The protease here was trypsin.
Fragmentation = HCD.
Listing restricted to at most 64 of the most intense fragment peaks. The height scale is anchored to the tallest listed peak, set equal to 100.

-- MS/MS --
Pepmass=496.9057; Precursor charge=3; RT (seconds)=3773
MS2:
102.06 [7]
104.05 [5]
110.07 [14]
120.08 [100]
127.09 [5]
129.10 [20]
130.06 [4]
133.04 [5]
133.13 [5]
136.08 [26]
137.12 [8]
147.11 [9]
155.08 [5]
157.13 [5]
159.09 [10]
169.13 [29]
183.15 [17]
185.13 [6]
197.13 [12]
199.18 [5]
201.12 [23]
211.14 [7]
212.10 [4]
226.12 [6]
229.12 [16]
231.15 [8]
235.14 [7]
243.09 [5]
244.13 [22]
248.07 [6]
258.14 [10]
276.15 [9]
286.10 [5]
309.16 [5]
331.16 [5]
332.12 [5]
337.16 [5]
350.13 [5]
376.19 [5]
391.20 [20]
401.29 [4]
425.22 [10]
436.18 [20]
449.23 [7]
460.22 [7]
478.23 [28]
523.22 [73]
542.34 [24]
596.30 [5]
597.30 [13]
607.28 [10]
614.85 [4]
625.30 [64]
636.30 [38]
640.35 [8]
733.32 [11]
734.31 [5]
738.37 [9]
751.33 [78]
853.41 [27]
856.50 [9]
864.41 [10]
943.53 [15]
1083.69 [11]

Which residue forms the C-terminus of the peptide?
Lysine, symbol K.

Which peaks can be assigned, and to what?
102.06: immonium E, 120.08: immonium F, 129.10: y1-H2O, 133.04: immonium C(cam), 147.11: y1, 201.12: internal-LS, 226.12: b2-H2O, 229.12: internal-LD, 244.13: b2, 248.07: internal-SC[+57.0215], 258.14: y2-H2O, 276.15: y2, 331.16: b3, 332.12: internal-DSF-H2O, 350.13: internal-DSF, 376.19: internal-FLD, 436.18: y3, 460.22: b4-H2O, 478.23: b4, 523.22: y4, 597.30: a5, 607.28: b10 2+, 625.30: b5, 636.30: y5, 733.32: y6-H2O, 738.37: b6, 751.33: y6, 853.41: b7, 864.41: y7

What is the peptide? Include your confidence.
KDSFFLDLSC[+57.0215]EK
Confidence in the match: high

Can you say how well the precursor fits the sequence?
The calculated m/z is 496.9062, so the error is -0.9 ppm.

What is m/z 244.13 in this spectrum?
m/z 244.13 is assigned as b2, that is, the first 2 residues (KD), charge 1+.